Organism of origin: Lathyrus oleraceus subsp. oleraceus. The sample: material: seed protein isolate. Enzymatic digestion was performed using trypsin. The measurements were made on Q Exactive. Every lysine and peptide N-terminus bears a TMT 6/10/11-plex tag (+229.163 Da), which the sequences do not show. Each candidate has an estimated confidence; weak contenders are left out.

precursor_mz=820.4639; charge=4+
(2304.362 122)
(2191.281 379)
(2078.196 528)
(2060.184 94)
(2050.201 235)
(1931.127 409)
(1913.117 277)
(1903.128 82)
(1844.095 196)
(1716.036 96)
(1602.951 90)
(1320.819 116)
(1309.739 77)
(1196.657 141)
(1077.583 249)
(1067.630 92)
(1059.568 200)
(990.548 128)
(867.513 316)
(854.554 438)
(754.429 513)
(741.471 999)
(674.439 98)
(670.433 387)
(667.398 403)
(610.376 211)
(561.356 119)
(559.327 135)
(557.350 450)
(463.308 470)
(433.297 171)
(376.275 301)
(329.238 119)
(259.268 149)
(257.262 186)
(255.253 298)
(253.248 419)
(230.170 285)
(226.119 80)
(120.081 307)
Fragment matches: 329.238 -> b1; 557.350 -> b3; 670.433 -> b4; 741.471 -> b5; 854.554 -> b6; 1320.819 -> b10; 1602.951 -> b13; 1716.036 -> b14; 1844.095 -> b15; 1931.127 -> b16; 2078.196 -> b17; 2191.281 -> b18; 2304.362 -> b19; 1913.117 -> b16-H2O; 2060.184 -> b17-H2O; 1903.128 -> a16; 2050.201 -> a17; 120.081 -> immonium F; 230.170 -> tag ion
Top hit: VLDLAIPVNRPGQIQSFLLSGNQNQQSI, 45% or VLDLAIPVNRPGQLQSFLLSGNQNQQSI, 45%
Mass alone cannot separate the I and L versions.